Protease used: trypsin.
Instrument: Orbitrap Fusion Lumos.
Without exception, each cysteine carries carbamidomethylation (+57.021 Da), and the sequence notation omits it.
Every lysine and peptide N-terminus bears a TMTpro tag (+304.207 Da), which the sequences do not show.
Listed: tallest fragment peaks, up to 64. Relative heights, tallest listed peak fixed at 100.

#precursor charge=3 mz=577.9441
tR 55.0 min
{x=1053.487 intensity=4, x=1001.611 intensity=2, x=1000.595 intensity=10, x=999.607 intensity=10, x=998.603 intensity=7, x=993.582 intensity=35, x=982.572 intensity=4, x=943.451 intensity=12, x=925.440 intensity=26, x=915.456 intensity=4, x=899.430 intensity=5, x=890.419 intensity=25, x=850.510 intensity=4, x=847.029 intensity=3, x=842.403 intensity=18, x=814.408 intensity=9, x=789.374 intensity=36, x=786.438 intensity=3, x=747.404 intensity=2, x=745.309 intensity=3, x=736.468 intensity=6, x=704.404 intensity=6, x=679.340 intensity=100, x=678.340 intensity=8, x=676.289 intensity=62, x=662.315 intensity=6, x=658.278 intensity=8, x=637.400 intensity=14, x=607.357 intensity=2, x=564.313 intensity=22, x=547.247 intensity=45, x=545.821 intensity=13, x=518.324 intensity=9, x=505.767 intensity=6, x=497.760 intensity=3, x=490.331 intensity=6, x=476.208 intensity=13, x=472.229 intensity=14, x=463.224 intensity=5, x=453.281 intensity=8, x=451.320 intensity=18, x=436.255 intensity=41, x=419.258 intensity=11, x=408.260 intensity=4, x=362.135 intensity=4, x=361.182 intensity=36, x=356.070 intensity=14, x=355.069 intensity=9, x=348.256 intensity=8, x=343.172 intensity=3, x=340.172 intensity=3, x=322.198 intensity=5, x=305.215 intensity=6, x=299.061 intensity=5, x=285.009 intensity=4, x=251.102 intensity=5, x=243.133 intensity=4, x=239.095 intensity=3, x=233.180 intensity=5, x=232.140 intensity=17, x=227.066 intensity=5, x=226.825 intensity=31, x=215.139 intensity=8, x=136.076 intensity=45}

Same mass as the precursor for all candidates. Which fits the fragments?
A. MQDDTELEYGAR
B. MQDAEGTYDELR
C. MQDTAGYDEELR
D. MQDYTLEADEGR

Answer: D

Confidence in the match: 0.95
Ions assigned:
m/z 679.340: b3
m/z 676.289: y6
m/z 547.247: y5
m/z 136.076: imm. Y
m/z 436.255: b1
m/z 361.182: y3
m/z 789.374: y7
m/z 925.440: b5-H2O
m/z 890.419: y8
m/z 564.313: b2
m/z 842.403: b4
m/z 232.140: y2
m/z 476.208: y4
m/z 943.451: b5
m/z 814.408: a4
m/z 658.278: y6-H2O
m/z 215.139: internal-TL
m/z 662.315: b3-NH3
m/z 305.215: cleaved tag
m/z 408.260: a1
m/z 243.133: internal-LE
m/z 1053.487: y9
m/z 915.456: a5
m/z 343.172: y3-H2O